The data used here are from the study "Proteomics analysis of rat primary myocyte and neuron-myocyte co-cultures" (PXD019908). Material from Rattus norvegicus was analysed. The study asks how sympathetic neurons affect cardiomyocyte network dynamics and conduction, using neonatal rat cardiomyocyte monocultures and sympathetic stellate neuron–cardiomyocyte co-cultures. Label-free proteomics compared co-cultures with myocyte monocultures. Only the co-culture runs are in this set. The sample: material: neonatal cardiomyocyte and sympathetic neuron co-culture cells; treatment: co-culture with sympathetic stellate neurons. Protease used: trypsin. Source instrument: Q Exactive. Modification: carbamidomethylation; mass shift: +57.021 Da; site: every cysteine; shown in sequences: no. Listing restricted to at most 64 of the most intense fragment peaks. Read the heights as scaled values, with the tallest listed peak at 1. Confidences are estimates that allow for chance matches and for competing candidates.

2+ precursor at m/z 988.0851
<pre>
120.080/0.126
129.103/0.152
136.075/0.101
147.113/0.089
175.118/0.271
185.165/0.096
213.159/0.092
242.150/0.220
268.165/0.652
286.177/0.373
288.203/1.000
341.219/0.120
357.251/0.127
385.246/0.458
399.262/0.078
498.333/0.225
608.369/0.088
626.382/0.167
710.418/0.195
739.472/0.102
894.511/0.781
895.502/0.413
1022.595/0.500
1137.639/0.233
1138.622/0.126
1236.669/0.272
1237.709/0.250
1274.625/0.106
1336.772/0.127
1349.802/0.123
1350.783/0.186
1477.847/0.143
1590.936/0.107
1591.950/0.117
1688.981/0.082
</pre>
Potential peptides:
#1 ATLVLQIVDKPSPPLDIR - 0.99
PTMs: none
Monoisotopic mass: 1974.1514 Da
Explained intensity: 75%
Bond coverage: 11 of 17
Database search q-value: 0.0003
Organism: Rattus norvegicus
Observed mass: 1974.156 Da
Assigned peaks:
175.118 y1
185.165 internal LV-28
213.159 internal LV
242.150 internal LQ
268.165 b3-18
286.177 b3
288.203 y2
341.219 internal VLQ
357.251 a4
385.246 b4
498.333 b5
608.369 b6-18
626.382 b6
710.418 y6
739.472 b7
894.511 y8
1022.595 y9
1137.639 y10
1349.802 y12
1477.847 y13
1590.936 y14
1591.950 y14 M+1